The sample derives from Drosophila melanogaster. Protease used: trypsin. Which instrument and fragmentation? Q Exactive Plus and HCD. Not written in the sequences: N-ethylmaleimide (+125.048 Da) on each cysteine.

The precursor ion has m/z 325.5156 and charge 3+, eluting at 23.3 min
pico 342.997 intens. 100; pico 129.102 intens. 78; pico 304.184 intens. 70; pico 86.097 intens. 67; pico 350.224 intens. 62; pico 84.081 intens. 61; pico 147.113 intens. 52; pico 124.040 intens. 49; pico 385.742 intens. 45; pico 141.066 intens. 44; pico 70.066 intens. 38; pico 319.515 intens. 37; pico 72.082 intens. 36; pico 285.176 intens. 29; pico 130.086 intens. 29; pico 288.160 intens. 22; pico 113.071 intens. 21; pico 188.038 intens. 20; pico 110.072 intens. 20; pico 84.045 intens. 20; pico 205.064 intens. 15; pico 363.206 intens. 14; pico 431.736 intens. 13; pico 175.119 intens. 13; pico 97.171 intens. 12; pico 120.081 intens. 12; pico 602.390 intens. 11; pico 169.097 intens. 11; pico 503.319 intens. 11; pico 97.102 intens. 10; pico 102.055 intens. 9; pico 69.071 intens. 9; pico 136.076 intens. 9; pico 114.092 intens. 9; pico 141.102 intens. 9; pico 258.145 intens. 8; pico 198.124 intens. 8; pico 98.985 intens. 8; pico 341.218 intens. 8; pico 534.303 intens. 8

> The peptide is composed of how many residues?
A total of 9 residues.

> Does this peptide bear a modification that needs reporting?
Yes. On the peptide: oxidation on M2.

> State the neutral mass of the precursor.
973.525 Da, calculated as (m/z − 1.00728) × 3.

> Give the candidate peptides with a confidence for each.
GM(+15.99)APVKVEK - 99%

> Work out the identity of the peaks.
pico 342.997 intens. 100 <none>; pico 129.102 intens. 78 <y1-H2O+>; pico 304.184 intens. 70 <prec-CH4SO+++>; pico 86.097 intens. 67 <none>; pico 350.224 intens. 62 <y6++>; pico 84.081 intens. 61 <immonium K-NH3>; pico 147.113 intens. 52 <y1+>; pico 124.040 intens. 49 <none>; pico 385.742 intens. 45 <y7++>; pico 141.066 intens. 44 <b2-CH4SO+>; pico 70.066 intens. 38 <immonium P>; pico 319.515 intens. 37 <prec-H2O+++>; pico 72.082 intens. 36 <immonium V>; pico 285.176 intens. 29 <none>; pico 130.086 intens. 29 <y1-NH3+>; pico 288.160 intens. 22 <none>; pico 113.071 intens. 21 <none>; pico 188.038 intens. 20 <none>; pico 110.072 intens. 20 <none>; pico 84.045 intens. 20 <immonium E-H2O>; pico 205.064 intens. 15 <b2+>; pico 363.206 intens. 14 <none>; pico 431.736 intens. 13 <none>; pico 175.119 intens. 13 <none>; pico 97.171 intens. 12 <none>; pico 120.081 intens. 12 <none>; pico 602.390 intens. 11 <y5+>; pico 169.097 intens. 11 <none>; pico 503.319 intens. 11 <y4+>; pico 97.102 intens. 10 <none>; pico 102.055 intens. 9 <immonium E>; pico 69.071 intens. 9 <none>; pico 136.076 intens. 9 <none>; pico 114.092 intens. 9 <none>; pico 141.102 intens. 9 <none>; pico 258.145 intens. 8 <y2-H2O+>; pico 198.124 intens. 8 <none>; pico 98.985 intens. 8 <none>; pico 341.218 intens. 8 <y6-H2O++>; pico 534.303 intens. 8 <none>

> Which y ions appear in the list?
y1, y4, y5, y6 and y7.

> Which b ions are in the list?
b2.

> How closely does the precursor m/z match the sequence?
The theoretical value, m/z 325.5162, yields a relative error of -1.7 ppm.